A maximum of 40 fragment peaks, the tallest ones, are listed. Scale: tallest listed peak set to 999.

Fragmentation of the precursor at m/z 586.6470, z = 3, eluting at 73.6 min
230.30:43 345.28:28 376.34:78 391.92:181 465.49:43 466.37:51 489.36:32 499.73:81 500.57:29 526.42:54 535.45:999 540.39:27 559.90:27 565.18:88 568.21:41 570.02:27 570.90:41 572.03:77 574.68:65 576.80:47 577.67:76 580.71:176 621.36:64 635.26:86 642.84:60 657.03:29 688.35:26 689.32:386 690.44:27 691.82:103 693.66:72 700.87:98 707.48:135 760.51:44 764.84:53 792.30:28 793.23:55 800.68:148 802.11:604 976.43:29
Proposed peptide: no peptide assigned

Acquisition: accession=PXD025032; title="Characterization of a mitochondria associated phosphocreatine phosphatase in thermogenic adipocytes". The specimen is from Mus musculus. Protease used: trypsin. Spectra were acquired by CID fragmentation; the instrument was Orbitrap Fusion Lumos. The fragment scans are low resolution (about ±0.5 m/z).